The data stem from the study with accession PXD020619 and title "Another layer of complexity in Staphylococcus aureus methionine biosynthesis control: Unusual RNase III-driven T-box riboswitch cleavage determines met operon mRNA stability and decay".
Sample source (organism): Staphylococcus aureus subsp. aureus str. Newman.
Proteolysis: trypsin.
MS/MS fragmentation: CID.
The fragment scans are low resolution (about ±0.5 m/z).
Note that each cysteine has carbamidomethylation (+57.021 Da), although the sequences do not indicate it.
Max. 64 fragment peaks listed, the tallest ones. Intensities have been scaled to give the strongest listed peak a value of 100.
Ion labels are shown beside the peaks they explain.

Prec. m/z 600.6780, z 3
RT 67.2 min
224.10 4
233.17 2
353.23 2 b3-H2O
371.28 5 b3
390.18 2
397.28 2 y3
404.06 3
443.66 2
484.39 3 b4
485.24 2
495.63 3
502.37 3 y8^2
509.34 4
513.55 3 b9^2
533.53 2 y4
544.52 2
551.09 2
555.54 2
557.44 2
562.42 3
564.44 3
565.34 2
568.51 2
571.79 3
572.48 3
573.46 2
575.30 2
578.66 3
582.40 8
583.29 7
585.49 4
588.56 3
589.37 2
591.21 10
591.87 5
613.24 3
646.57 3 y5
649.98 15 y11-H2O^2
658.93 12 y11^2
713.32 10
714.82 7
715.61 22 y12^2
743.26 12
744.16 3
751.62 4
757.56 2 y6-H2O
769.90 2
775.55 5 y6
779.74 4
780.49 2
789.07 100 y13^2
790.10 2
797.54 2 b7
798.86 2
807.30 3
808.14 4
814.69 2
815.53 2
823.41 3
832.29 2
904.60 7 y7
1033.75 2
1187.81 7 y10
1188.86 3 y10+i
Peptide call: SK(+8)FIEPSVEEIK(+8)LEK(+8) (almost certain, 99%)
Elemental formula: C63[13C]18H134N12[15N]6O26; Precursor error: -1.2 ppm; Explained intensity: 55%; Protein match: Phosphoribosylformylglycinamidine synthase subunit PurL (purL, A6QFS7); Order taken from the database: S1-K2, P6-S7, L13-K15